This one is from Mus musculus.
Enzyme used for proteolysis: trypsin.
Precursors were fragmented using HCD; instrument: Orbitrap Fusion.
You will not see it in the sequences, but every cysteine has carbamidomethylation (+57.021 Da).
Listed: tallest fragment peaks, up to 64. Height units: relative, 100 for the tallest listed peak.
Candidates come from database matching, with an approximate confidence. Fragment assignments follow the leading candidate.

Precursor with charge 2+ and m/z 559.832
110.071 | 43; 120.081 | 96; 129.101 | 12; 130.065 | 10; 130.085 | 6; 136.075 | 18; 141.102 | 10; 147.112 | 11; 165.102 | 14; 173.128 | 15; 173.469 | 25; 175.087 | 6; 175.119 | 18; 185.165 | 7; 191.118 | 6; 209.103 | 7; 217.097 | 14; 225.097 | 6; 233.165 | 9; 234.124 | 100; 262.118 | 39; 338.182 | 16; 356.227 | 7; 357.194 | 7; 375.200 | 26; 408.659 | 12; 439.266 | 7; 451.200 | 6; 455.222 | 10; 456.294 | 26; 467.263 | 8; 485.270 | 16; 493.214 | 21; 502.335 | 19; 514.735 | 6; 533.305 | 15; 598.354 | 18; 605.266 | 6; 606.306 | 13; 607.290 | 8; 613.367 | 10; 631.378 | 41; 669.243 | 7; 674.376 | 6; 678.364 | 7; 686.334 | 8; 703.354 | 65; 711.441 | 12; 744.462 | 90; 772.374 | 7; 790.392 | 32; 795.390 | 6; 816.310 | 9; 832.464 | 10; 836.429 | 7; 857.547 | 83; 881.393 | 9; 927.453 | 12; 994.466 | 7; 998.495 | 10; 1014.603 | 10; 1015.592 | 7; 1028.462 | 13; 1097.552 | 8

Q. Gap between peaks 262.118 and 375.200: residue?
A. The separation is 113.082, consistent with leucine or isoleucine (L/I) at residue mass 113.084.

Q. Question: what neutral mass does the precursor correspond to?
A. That works out to 1117.649 Da: (m/z − 1.00728) × 2.

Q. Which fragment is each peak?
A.
120.08 immonium F
129.10 y1-H2O
130.09 y1-NH3
147.11 y1
234.12 a2
262.12 b2
356.23 int. K(gg)I
357.19 b3-H2O
375.20 b3
467.26 int. LEK(gg)-H2O
485.27 int. LEK(gg)
502.34 y3
598.35 int. LLEK(gg)
613.37 y4-H2O
631.38 y4
744.46 y5
857.55 y6

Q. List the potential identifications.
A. NFLLEK(gg)IK, 99%
Another precursor seems to contribute: FCQQHDIVIVAHSPLGTCR, 4+, precursor 560.28. Ions: y1 175.12, y5 606.31, y6 703.35, y7 790.39, b6 816.31, b8 1028.46, y10 1097.55